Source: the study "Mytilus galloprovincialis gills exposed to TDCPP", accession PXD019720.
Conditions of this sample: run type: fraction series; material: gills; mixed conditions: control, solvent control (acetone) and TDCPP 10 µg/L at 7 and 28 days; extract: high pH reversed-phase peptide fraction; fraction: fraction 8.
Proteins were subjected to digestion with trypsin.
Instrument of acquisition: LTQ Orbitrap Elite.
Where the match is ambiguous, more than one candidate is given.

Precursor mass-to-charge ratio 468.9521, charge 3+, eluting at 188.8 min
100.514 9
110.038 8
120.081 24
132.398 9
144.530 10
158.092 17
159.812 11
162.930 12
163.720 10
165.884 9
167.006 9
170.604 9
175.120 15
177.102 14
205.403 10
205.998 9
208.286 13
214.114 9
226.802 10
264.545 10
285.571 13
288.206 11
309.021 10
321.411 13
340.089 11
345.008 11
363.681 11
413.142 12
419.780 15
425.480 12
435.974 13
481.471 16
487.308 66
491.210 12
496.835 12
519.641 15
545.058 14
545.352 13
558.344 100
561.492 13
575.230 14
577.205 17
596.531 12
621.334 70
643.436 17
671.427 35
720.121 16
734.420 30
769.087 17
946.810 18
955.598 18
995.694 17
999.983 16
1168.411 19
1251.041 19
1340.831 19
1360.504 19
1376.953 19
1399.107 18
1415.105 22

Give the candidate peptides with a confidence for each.
1. [+229.1629]-SVAALLGFELR (99%)

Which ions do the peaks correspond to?
- y_1, 175.120
- y_2, 288.206
- y_5, 621.334
- y_6, 734.420
- b_3, 487.308
- b_4, 558.344
- b_5, 671.427
- y_1-NH3, 158.092
- a_5, 643.436
- imm. F, 120.081

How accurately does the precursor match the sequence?
Theoretical m/z = 468.9519, thus error = +0.4 ppm.

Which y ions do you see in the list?
y1, y2, y5 and y6.

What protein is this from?
Nucleolin (MGAL_10B010794, A0A8B6CDF0), residues 155 to 165.

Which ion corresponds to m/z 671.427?
The peak at m/z 671.427 belongs to b_5, i.e. the first 5 residues (SVAAL), charge 1+.